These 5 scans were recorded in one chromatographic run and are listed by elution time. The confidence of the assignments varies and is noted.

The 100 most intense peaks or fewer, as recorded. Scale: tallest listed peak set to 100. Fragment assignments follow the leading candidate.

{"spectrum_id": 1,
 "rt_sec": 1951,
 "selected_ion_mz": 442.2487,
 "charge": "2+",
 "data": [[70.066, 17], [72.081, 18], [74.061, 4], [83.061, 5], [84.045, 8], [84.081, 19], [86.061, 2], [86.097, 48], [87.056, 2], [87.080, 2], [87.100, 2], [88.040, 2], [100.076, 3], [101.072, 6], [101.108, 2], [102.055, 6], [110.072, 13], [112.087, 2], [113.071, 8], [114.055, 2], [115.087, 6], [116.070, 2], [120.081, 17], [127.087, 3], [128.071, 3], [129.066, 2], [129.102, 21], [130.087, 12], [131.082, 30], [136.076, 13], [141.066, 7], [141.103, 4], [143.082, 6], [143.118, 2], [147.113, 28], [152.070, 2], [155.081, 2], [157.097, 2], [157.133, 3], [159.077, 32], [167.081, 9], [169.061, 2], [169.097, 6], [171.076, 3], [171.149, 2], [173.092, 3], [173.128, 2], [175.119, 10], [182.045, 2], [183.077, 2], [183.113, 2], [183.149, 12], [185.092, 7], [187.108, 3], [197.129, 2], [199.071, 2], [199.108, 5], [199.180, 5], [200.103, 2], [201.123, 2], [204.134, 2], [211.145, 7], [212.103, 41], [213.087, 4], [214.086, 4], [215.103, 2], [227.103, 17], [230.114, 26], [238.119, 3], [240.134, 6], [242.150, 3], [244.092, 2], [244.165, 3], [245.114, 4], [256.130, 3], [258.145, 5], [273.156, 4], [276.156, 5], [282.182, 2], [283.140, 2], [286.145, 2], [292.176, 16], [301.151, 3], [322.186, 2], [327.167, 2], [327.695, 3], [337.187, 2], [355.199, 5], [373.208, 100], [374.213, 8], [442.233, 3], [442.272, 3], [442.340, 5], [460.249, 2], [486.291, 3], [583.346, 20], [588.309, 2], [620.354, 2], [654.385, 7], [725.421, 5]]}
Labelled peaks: 147.113 is y1, 276.156 is y2, 373.208 is y3, 486.291 is y4, 583.346 is y5, 292.176 is y5(2+), 654.385 is y6, 327.695 is y6(2+), 725.421 is y7, 159.077 is b2, 230.114 is b3, 301.151 is b4, 129.102 is y1-18, 130.087 is y1-17, 258.145 is y2-18, 355.199 is y3-18, 141.066 is b2-18, 212.103 is b3-18, 283.140 is b4-18, 131.082 is a2, 273.156 is a4, 115.087 is AA-28 internal, 141.103 is AP-28 internal, 143.082 is AA internal, 169.097 is AP internal, 183.149 is PI-28 internal, 199.108 is PE-28 internal, 211.145 is PI internal, 227.103 is PE internal, 240.134 is AAP internal, 282.182 is API internal, 327.167 is SAAP internal, 70.066 is imm P, 84.045 is imm E-18, 84.081 is imm K-17, 86.097 is imm L/I, 101.108 is imm K, 102.055 is imm E, 87.100 is imm L/I 13C, 374.213 is y3 13C
Suggested sequence: ASAAPIPEK (0.99)

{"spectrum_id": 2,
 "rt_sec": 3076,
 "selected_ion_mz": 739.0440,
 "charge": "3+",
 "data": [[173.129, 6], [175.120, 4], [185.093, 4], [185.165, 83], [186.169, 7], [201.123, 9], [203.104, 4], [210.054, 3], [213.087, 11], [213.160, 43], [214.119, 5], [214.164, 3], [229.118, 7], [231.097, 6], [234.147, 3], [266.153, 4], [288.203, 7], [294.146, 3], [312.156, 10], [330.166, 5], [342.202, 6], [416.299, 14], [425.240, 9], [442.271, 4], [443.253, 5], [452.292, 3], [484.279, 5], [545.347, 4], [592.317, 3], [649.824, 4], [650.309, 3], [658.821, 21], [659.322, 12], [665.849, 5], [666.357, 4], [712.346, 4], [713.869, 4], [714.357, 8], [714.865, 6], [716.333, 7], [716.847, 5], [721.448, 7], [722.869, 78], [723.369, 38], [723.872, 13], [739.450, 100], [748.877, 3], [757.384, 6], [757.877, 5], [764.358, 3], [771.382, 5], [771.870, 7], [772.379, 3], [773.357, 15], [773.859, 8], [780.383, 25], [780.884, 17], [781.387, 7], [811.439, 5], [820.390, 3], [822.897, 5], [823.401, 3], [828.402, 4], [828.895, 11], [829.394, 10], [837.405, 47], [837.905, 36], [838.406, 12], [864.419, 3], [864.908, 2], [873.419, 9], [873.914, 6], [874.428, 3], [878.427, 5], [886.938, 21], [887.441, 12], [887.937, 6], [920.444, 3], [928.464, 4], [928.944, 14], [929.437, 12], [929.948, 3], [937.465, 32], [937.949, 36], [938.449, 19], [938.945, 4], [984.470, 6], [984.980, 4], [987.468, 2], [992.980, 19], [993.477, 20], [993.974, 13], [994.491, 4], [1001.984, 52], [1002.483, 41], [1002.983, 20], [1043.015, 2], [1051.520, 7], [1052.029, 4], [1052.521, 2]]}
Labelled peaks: 416.299 is y3, 545.347 is y4, 811.439 is y6, 484.279 is y7(2+), 592.317 is y9(2+), 665.849 is y10(2+), 722.869 is y11(2+), 780.383 is y12(2+), 837.405 is y13(2+), 886.938 is y14(2+), 937.465 is y15(2+), 1001.984 is y16(2+), 1051.520 is y17(2+), 213.160 is b2, 342.202 is b3, 443.253 is b4, 771.382 is b7, 713.869 is y11-18(2+), 714.357 is y11-17(2+), 771.870 is y12-17(2+), 828.402 is y13-18(2+), 828.895 is y13-17(2+), 878.427 is y14-17(2+), 928.464 is y15-18(2+), 928.944 is y15-17(2+), 992.980 is y16-18(2+), 1043.015 is y17-17(2+), 425.240 is b4-18, 185.165 is a2, 173.129 is TV-28 internal, 201.123 is TV internal, 203.104 is ET-28 internal, 213.087 is ET-18 internal, 214.119 is VN internal, 229.118 is VE internal, 231.097 is ET internal, 312.156 is VET-18 internal, 330.166 is VET internal, 186.169 is a2 13C, 214.164 is b2 13C, 714.865 is y11-17(2+) 13C, 723.369 is y11(2+) 13C, 723.872 is y11(2+) 13C2, 772.379 is b7 13C, 780.884 is y12(2+) 13C, 781.387 is y12(2+) 13C2, 829.394 is y13-17(2+) 13C, 837.905 is y13(2+) 13C, 838.406 is y13(2+) 13C2, 887.441 is y14(2+) 13C, 887.937 is y14(2+) 13C2, 993.477 is y16-18(2+) 13C, 993.974 is y16-18(2+) 13C2, 1002.483 is y16(2+) 13C, 1002.983 is y16(2+) 13C2, 1052.029 is y17(2+) 13C
Suggested sequence: LVETVNN[+0.9840]NFSERHEEIRK (0.98)

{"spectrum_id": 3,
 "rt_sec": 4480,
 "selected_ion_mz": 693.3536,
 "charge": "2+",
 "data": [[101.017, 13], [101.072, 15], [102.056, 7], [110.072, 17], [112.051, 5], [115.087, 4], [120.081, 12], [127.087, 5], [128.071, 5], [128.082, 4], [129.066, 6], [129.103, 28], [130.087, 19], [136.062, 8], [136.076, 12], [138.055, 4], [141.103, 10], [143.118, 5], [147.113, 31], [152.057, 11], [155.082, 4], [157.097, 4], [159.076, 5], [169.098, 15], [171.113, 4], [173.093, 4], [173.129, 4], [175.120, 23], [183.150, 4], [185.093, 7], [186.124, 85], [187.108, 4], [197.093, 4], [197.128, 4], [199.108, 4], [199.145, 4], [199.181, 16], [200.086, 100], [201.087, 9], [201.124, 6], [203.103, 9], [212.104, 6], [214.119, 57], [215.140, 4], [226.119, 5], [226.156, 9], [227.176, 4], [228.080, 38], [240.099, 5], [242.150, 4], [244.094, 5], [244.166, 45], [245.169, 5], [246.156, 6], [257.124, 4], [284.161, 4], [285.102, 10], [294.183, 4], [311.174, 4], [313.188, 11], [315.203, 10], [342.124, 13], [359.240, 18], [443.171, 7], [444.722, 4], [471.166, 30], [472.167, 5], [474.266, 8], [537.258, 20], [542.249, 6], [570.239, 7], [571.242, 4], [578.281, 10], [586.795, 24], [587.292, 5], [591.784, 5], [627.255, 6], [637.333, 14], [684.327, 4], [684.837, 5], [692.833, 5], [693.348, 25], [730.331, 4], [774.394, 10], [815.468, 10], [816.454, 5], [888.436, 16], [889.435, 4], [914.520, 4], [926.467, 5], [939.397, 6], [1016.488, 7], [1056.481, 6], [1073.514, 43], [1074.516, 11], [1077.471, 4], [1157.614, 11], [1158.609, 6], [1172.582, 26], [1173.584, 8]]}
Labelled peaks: 175.120 is y1, 246.156 is y2, 359.240 is y3, 474.266 is y4, 637.333 is y5, 774.394 is y6, 888.436 is y7, 444.722 is y7(2+), 1016.488 is y8, 1073.514 is y9, 537.258 is y9(2+), 1172.582 is y10, 586.795 is y10(2+), 214.119 is b2, 313.188 is b3, 1056.481 is y9-17, 578.281 is y10-17(2+), 197.093 is b2-17, 186.124 is a2, 684.837 is precursor-17(2+), 693.348 is precursor(2+), 101.072 is imm Q, 110.072 is imm H, 136.076 is imm Y, 587.292 is y10(2+) 13C, 889.435 is y7 13C, 1074.516 is y9 13C, 1173.584 is y10 13C
Suggested sequence: NVVGQNHYDIAR (0.99)

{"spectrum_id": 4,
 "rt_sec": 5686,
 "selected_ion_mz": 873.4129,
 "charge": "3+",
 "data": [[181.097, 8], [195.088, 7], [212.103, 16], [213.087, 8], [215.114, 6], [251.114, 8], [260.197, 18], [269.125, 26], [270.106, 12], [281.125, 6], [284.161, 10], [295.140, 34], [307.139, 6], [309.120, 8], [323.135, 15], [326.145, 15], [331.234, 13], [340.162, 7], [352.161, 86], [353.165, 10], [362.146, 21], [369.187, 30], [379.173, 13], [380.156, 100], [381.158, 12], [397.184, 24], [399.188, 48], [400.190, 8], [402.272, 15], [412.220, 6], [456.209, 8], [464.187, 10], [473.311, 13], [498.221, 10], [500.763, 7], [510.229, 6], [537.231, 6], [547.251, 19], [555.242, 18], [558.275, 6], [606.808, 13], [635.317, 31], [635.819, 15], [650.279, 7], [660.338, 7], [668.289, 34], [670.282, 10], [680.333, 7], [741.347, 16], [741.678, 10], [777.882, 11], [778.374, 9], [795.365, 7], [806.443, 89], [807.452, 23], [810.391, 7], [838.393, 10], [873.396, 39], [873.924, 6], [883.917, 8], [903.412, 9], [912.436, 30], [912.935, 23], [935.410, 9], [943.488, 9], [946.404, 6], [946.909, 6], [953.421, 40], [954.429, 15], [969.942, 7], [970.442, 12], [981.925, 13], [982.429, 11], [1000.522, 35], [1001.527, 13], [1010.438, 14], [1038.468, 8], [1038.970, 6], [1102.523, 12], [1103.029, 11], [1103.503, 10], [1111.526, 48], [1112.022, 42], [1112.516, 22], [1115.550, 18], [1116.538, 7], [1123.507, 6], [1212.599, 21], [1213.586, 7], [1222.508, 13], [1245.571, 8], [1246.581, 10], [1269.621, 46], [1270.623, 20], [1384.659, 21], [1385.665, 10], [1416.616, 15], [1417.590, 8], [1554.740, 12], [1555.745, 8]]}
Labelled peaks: 260.197 is y2, 331.234 is y3, 402.272 is y4, 473.311 is y5, 806.443 is y8, 943.488 is y9, 1000.522 is y10, 500.763 is y10(2+), 1115.550 is y11, 558.275 is y11(2+), 1212.599 is y12, 606.808 is y12(2+), 1269.621 is y13, 635.317 is y13(2+), 1384.659 is y14, 1554.740 is y16, 777.882 is y16(2+), 883.917 is y18(2+), 912.436 is y19(2+), 969.942 is y20(2+), 1111.526 is y23(2+), 269.125 is b3, 326.145 is b4, 397.184 is b5, 510.229 is b6, 680.333 is b8, 795.365 is b9, 1102.523 is y23-18(2+), 251.114 is b3-18, 309.120 is b4-17, 379.173 is b5-18, 380.156 is b5-17, 369.187 is a5, 195.088 is GH internal, 212.103 is PN internal, 213.087 is PD internal, 270.106 is DGP internal, 284.161 is P[+15.9949]GL internal, 340.162 is PNGA internal, 399.188 is P[+15.9949]GLD internal, 456.209 is P[+15.9949]GLDG internal, 498.221 is PDGLD internal, 547.251 is P[+15.9949]GYAAA internal, 555.242 is PDGLDG internal, 381.158 is b5-17 13C, 400.190 is P[+15.9949]GLD internal 13C, 635.819 is y13(2+) 13C, 807.452 is y8 13C, 912.935 is y19(2+) 13C, 970.442 is y20(2+) 13C, 1001.527 is y10 13C, 1103.029 is y23-18(2+) 13C, 1112.022 is y23(2+) 13C, 1112.516 is y23(2+) 13C2, 1270.623 is y13 13C, 1385.665 is y14 13C, 1555.745 is y16 13C
Suggested sequence: GPNGAP[+15.9949]GLDGPDGLDGPDGHP[+15.9949]GYAAAIK (0.75)

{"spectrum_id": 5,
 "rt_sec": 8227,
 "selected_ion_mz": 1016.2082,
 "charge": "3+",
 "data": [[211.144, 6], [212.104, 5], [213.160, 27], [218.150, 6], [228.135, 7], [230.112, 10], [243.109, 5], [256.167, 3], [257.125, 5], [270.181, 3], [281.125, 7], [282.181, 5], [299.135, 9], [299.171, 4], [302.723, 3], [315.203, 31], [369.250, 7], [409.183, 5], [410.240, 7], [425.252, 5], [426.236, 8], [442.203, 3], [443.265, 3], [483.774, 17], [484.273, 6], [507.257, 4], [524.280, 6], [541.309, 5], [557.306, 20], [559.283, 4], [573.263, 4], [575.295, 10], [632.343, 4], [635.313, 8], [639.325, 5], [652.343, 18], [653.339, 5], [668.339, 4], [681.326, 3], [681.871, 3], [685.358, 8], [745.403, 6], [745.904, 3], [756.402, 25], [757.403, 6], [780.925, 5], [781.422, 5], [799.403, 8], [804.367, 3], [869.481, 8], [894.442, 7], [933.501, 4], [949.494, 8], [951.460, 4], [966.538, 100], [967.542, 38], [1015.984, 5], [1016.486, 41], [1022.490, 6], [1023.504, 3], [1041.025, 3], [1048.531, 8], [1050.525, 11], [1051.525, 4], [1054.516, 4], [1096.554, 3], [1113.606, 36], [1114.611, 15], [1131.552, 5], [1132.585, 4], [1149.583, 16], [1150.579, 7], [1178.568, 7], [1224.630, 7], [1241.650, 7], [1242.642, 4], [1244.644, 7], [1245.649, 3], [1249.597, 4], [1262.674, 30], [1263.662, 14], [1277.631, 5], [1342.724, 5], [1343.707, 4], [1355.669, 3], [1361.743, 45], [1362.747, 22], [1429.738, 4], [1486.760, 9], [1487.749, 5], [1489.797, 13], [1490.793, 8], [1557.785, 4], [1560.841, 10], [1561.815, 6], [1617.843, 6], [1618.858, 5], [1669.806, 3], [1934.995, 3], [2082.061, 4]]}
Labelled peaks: 218.150 is y2, 315.203 is y3, 443.265 is y4, 557.306 is y5, 685.358 is y6, 756.402 is y7, 869.481 is y8, 966.538 is y9, 483.774 is y9(2+), 1113.606 is y10, 1241.650 is y11, 1342.724 is y12, 1429.738 is y13, 1486.760 is y14, 1557.785 is y15, 949.494 is y18(2+), 213.160 is b2, 369.250 is b4, 933.501 is b9, 1048.531 is b10, 1149.583 is b11, 575.295 is b11(2+), 1262.674 is b12, 1361.743 is b13, 1489.797 is b14, 745.403 is b14(2+), 1560.841 is b15, 780.925 is b15(2+), 1617.843 is b16, 1041.025 is b20(2+), 425.252 is y4-18, 426.236 is y4-17, 668.339 is y6-17, 1224.630 is y11-17, 1132.585 is b11-17, 1244.644 is b12-18, 1343.707 is b13-18, 211.144 is PL internal, 212.104 is TQ-18 internal, 228.135 is VQ internal, 230.112 is TQ internal, 243.109 is QN internal, 256.167 is VGV internal, 257.125 is QAG internal, 270.181 is LVG internal, 282.181 is PLA internal, 299.171 is VQA internal, 410.240 is PLAQ internal, 442.203 is AQNQ internal, 524.280 is PLAQN internal, 652.343 is PLAQNQ internal, 484.273 is y9(2+) 13C, 745.904 is b14(2+) 13C, 757.403 is y7 13C, 781.422 is b15(2+) 13C, 967.542 is y9 13C, 1114.611 is y10 13C, 1150.579 is b11 13C, 1242.642 is y11 13C, 1245.649 is b12-18 13C, 1362.747 is b13 13C, 1490.793 is b14 13C, 1618.858 is b16 13C
Suggested sequence: VLVGVNVDHDTLVQAGSTQFPLAQNQPAK (0.99)

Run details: Species in the dataset: Caenorhabditis elegans and Homo sapiens. Digestion was done with trypsin. MS/MS on Q Exactive HF, fragmentation by HCD.